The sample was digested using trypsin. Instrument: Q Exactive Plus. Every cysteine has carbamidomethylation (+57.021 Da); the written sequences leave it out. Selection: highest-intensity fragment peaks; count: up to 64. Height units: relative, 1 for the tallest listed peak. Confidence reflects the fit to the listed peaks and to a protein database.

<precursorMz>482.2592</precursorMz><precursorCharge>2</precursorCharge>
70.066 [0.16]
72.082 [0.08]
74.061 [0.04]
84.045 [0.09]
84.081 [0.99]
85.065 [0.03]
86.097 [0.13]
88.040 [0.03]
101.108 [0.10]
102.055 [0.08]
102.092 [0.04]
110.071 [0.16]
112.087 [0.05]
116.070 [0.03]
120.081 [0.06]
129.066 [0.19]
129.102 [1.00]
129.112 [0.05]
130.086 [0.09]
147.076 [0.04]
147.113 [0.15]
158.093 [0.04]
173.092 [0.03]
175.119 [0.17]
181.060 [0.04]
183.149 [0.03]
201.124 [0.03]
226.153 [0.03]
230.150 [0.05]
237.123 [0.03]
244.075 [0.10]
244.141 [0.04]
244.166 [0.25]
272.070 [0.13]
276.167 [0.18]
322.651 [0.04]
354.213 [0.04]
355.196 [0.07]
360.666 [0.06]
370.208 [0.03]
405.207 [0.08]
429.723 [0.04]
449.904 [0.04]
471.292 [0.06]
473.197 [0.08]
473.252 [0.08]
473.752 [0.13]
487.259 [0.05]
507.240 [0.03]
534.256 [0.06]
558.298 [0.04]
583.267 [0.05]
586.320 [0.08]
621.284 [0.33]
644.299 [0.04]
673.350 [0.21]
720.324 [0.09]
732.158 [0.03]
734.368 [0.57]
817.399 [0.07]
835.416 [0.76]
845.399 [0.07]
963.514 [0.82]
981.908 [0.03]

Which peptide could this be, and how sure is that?
  KTLSEETR [confident, 99%]

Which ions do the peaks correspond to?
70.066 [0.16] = ?
72.082 [0.08] = ?
74.061 [0.04] = Imm-T
84.045 [0.09] = Imm-E-H2O
84.081 [0.99] = Imm-K-NH3
85.065 [0.03] = ?
86.097 [0.13] = Imm-L/I
88.040 [0.03] = ?
101.108 [0.10] = a1
102.055 [0.08] = Imm-E
102.092 [0.04] = ?
110.071 [0.16] = ?
112.087 [0.05] = Imm-R-NH3
116.070 [0.03] = ?
120.081 [0.06] = ?
129.066 [0.19] = ?
129.102 [1.00] = ?
129.112 [0.05] = Imm-R
130.086 [0.09] = ?
147.076 [0.04] = ?
147.113 [0.15] = ?
158.093 [0.04] = y1-NH3
173.092 [0.03] = ?
175.119 [0.17] = y1
181.060 [0.04] = ?
183.149 [0.03] = ?
201.124 [0.03] = ?
226.153 [0.03] = ?
230.150 [0.05] = b2
237.123 [0.03] = ?
244.075 [0.10] = ?
244.141 [0.04] = ?
244.166 [0.25] = ?
272.070 [0.13] = ?
276.167 [0.18] = y2
322.651 [0.04] = ?
354.213 [0.04] = ?
355.196 [0.07] = ?
360.666 [0.06] = ?
370.208 [0.03] = ?
405.207 [0.08] = y3
429.723 [0.04] = ?
449.904 [0.04] = ?
471.292 [0.06] = ?
473.197 [0.08] = ?
473.252 [0.08] = precursor-H2O²⁺
473.752 [0.13] = ?
487.259 [0.05] = ?
507.240 [0.03] = ?
534.256 [0.06] = y4
558.298 [0.04] = ?
583.267 [0.05] = ?
586.320 [0.08] = ?
621.284 [0.33] = y5
644.299 [0.04] = ?
673.350 [0.21] = ?
720.324 [0.09] = ?
732.158 [0.03] = ?
734.368 [0.57] = y6
817.399 [0.07] = y7-H2O
835.416 [0.76] = y7
845.399 [0.07] = ?
963.514 [0.82] = precursor
981.908 [0.03] = ?